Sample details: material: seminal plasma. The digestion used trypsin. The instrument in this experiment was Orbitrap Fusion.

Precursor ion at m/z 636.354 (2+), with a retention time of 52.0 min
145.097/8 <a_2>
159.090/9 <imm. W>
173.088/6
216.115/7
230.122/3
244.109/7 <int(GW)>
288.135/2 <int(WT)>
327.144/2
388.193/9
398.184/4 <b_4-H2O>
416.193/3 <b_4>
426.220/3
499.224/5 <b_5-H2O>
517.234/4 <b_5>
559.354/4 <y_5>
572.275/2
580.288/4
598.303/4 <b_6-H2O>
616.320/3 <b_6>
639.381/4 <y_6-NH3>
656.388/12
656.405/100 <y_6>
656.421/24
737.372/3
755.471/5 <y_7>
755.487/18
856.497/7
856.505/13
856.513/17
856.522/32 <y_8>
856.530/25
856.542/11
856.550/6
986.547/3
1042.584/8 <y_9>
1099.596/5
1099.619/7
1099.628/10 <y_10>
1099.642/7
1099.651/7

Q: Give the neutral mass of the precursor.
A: That works out to 1270.693 Da: (m/z − 1.00728) × 2.

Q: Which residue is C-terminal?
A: R (arginine).

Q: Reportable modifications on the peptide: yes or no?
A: Negative.

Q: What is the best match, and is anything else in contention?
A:
1) TAGWTVPIGTLR [99%]

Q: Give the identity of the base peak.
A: The m/z 656.405 peak is y_6, meaning the last 6 residues (PIGTLR), charge 1+.

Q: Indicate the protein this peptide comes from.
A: Lactotransferrin (CK820_G0005229, A0A2J8PAE9, Pan troglodytes), residues 153 to 164 (shared; other genes: 1).